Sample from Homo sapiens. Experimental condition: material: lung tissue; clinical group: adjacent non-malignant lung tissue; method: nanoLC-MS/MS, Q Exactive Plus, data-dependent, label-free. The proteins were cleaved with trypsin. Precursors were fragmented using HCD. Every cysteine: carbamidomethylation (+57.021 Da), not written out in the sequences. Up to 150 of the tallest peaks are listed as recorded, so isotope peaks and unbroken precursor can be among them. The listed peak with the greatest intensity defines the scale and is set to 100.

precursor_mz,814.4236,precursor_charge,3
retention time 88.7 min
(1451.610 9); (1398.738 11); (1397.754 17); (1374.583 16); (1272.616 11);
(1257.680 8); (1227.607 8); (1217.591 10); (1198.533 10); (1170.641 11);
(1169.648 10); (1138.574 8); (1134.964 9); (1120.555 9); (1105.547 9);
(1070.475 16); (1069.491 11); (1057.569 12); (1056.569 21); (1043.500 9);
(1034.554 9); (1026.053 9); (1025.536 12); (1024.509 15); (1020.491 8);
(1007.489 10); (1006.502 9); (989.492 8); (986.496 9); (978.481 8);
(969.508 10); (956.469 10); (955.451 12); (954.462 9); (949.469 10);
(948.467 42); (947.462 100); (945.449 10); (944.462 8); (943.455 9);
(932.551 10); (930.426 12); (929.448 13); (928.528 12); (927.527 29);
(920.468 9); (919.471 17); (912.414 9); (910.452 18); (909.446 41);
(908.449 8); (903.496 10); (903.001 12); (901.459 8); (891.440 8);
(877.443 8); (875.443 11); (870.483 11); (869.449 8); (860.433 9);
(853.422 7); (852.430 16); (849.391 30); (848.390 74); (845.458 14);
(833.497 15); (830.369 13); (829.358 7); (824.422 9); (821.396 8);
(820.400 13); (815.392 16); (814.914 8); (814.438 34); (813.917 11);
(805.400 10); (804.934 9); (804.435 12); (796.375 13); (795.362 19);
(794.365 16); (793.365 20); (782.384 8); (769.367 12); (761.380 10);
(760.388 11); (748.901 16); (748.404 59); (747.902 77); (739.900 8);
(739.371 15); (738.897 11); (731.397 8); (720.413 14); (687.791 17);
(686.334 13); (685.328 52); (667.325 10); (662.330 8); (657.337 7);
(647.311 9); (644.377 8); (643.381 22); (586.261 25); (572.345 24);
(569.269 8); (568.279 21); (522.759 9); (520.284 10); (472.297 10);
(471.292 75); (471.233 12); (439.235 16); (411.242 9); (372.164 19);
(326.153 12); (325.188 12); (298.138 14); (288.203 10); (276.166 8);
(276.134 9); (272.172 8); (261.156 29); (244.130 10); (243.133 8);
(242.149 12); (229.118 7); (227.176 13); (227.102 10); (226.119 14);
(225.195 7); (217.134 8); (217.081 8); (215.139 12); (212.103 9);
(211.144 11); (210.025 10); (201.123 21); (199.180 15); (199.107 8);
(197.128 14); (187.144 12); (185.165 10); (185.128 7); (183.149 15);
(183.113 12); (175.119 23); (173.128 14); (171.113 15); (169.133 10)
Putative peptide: SFHVDVYVPPMIEGNLATPLNK 0.99
Chemical formula: C112H173N27O32S | Explained intensity: 50% | Source protein: Hemicentin-1 (HMCN1, Q96RW7) | Protein's organism: Homo sapiens | Order taken from the database: S1-H3, P10-M11, G14-L16, P19-L20, N21-K22
Peaks accounted for:
| m/z | ion |
|---|---|
| 169.133 | int(VP-CO) |
| 171.113 | int(TP-CO) |
| 183.149 | int(PL-CO) |
| 185.128 | int(LA) |
| 197.128 | int(VP) |
| 199.107 | int(TP) |
| 211.144 | int(PL) |
| 215.139 | int(IE-CO) |
| 243.133 | int(IE) |
| 244.130 | y2-NH3+ |
| 261.156 | y2+ |
| 325.188 | int(PLN) |
| 326.153 | int(PPM) |
| 372.164 | b3+ |
| 439.235 | int(PPMI) |
| 471.233 | b4+ |
| 471.292 | y4+ |
| 472.297 | y4+ 13C |
| 520.284 | y10-NH3++ |
| 522.759 | b9++ |
| 568.279 | int(PPMIE) |
| 572.345 | y5+ |
| 586.261 | b5+ |
| 643.381 | y6+ |
| 657.337 | a6+ |
| 667.325 | b6-H2O+ |
| 685.328 | b6+ |
| 686.334 | b6+ 13C |
| 738.897 | y14-H2O++ |
| 747.902 | y14++ |
| 748.404 | y14++ 13C |
| 748.901 | y14++ 13C2 |
| 820.400 | a7+ |
| 830.369 | b7-H2O+ |
| 848.390 | b7+ |
| 849.391 | b7+ 13C |
| 891.440 | b16-NH3++ |
| 919.471 | a8+ |
| 920.468 | a8+ 13C |
| 927.527 | y9+ |
| 928.528 | y9+ 13C |
| 929.448 | b8-H2O+ |
| 947.462 | b8+ |
| 948.467 | b8+ 13C |
| 949.469 | b8+ 13C2 |
| 1056.569 | y10+ |
| 1057.569 | y10+ 13C |
| 1169.648 | y11+ |
| 1170.641 | y11+ 13C |
| 1272.616 | b11+ |
| 1397.754 | y13+ |